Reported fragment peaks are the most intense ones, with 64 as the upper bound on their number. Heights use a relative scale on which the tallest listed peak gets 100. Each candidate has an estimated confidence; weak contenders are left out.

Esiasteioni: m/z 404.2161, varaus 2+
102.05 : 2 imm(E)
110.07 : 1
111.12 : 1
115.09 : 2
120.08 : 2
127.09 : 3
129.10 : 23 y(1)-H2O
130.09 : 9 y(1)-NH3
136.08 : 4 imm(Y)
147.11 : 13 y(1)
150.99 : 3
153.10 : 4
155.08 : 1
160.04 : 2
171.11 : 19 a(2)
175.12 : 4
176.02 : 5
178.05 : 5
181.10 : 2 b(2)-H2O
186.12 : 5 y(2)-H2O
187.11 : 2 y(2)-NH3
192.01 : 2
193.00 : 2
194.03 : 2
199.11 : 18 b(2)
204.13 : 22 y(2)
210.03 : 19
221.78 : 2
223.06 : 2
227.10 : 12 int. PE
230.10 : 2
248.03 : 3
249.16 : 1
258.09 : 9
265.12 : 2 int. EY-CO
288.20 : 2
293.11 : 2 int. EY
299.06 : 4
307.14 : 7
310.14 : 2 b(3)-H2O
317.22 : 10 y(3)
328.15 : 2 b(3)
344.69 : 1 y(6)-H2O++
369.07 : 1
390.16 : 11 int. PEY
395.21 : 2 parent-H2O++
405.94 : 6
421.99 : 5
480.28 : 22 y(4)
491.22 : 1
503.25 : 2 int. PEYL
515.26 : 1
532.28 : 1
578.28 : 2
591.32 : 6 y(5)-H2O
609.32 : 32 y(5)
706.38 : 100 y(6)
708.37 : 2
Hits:
  TPEYLGK 99%
Share of listed intensity explained: 75%
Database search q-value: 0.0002
Residues the ladder does not order: none

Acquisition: Peptides were produced with trypsin as the protease. Spectrometer: Orbitrap Fusion. Peaks come from MaxQuant's processed lists, in which most multiply charged fragments are given as 1+.